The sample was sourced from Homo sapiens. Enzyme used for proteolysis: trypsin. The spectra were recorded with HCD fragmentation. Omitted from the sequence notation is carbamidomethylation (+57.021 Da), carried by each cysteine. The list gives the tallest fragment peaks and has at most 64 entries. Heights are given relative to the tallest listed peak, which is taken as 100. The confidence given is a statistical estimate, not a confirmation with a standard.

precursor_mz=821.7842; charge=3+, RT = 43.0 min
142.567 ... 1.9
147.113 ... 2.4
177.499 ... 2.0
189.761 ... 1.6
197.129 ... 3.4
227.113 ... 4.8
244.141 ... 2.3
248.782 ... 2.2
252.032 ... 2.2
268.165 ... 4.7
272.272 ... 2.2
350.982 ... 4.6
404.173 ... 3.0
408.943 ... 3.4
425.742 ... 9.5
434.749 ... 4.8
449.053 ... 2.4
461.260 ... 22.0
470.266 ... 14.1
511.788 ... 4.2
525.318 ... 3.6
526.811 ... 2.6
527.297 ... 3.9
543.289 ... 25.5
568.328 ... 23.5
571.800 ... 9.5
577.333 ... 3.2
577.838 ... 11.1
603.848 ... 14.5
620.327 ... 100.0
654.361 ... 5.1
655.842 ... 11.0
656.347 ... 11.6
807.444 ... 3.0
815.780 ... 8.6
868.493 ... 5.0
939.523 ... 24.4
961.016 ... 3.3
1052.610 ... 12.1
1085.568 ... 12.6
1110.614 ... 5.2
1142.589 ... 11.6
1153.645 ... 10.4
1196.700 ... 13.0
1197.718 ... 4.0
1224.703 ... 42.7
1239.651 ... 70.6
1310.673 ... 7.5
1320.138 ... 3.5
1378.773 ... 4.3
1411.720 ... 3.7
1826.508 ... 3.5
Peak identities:
ion	m/z
y1	147.113
b2-NH3	227.113
b2	244.141
b8-H2O++	425.742
b8++	434.749
b9-H2O++	461.260
b9++	470.266
b5	525.318
b10++	526.811
y11++	543.289
b11-H2O++	568.328
y12++	571.800
b11++	577.333
b12-H2O++	603.848
y13++	620.327
b6	654.361
y14++	655.842
y14++ 13C	656.347
precursor-H2O+++	815.780
b8	868.493
b9	939.523
y20-H2O++	961.016
b10	1052.610
y11	1085.568
y23++	1110.614
y12	1142.589
b11	1153.645
a12	1196.700
b12	1224.703
y13	1239.651
y14	1310.673
b14	1378.773
y15	1411.720
Call: SRPALELTALTAPGPGSGSRPTQAK (90%)
PTMs: none
Bond coverage: 11 of 24